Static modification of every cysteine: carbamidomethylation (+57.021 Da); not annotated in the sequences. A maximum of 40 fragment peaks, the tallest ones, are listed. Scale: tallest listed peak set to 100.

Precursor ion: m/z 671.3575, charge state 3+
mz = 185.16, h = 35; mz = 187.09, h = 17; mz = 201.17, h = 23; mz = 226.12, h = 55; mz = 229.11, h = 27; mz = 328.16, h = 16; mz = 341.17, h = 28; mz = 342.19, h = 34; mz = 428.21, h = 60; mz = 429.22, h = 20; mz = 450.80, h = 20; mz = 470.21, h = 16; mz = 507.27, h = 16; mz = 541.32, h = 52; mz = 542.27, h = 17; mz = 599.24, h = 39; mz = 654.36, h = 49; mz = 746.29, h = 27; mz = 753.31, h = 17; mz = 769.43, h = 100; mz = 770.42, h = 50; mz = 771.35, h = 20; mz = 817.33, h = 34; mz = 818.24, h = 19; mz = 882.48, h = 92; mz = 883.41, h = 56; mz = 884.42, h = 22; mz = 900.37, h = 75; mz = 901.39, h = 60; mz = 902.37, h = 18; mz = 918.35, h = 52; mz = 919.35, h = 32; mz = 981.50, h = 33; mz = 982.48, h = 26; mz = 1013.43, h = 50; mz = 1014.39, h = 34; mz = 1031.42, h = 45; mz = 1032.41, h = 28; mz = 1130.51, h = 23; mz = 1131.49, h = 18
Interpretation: FNAHEFATLVIDILSDAK[Label:13C(6)15N(2)]
Confidence: high
Not ruled out: none found
Modified residues: a heavy SILAC label on K18
Elemental formula: C86[13C]6H142N20[15N]2O28
Theoretical neutral mass: 2011.0506 Da
Bond coverage: 13 of 17
Protein: ARF GTPase-activating protein GIT2 (GIT2, Q14161)
Location: 337-354
Precursor neutral mass: 2011.051 Da
Order not fixed by the main ion series: F1-H4, A17-K18
Ion assignments: y2+ +AK[Label:13C(6)15N(2)] 226.12, y3+ +D 341.17, y4+ +S 428.21, y5+ +L 541.32, y6+ +I 654.36, y6++ 328.16, y7+ +D 769.43, y8+ +I 882.48, y9+ +V 981.50, b4+ 470.21, b5+ +E 599.24, b6+ +F 746.29, b7+ +A 817.33, b8+ +T 918.35, b9+ +L 1031.42, b10+ +V 1130.51, b8-H2O+ 900.37, b8-H2O++ 450.80, b9-H2O++ 507.27, y4+ isotope 429.22, y5+ isotope 542.27, y7+ isotope 770.42, b7+ isotope 818.24, y8+ isotope 883.41, b8+ isotope 919.35, y9+ isotope 982.48, b9+ isotope 1032.41, b10+ isotope 1131.49

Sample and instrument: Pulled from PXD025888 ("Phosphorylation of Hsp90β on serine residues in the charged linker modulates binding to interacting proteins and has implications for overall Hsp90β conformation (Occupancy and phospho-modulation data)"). Sample organism: Homo sapiens. The measurements were made on Orbitrap Fusion. Fragment tolerance: 0.5 m/z.